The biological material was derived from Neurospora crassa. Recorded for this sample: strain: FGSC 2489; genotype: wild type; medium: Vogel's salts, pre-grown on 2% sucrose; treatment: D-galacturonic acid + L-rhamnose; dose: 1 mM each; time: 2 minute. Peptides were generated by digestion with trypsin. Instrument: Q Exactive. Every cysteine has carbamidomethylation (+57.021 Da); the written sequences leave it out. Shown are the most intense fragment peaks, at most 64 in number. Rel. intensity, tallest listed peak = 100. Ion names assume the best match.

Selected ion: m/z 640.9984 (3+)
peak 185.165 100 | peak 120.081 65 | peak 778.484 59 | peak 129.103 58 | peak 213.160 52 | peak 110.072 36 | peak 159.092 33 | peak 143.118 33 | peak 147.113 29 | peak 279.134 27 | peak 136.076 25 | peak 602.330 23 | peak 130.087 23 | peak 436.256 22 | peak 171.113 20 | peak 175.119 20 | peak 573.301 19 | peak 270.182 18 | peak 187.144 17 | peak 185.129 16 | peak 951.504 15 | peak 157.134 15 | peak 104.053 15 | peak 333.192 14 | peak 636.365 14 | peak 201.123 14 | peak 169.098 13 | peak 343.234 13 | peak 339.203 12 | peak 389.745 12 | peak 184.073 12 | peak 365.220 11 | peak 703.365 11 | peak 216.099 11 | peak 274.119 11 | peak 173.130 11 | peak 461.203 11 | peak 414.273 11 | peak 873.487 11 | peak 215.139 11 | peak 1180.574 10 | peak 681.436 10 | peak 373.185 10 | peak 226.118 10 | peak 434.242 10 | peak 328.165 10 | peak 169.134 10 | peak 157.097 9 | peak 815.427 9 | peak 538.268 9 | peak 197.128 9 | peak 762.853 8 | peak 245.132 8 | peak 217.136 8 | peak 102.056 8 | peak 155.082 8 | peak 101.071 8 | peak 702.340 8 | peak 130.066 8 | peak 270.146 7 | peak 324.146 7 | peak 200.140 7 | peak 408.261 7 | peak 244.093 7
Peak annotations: 102.056 imm(E) | 104.053 imm(M) | 110.072 imm(H) | 129.103 y1-H2O | 130.087 y1-NH3 | 147.113 y1 | 159.092 imm(W) | 324.146 b2 | 333.192 y2 | 434.242 y3 | 461.203 b3 | 602.330 y5 | 873.487 y8
Putative IDs:
- WHHMLETLGLTPATWK (confidence 98%)
Modified residues: none
Mass error: +0.9 ppm
Explained intensity: 24%
Bond coverage: 7 of 15
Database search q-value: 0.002
From protein: Small ribosomal subunit protein uS15m (mrps28, Q1K5G1)
Residues: 300-315
Protein's organism: Neurospora crassa
Observed mass: 1919.973 Da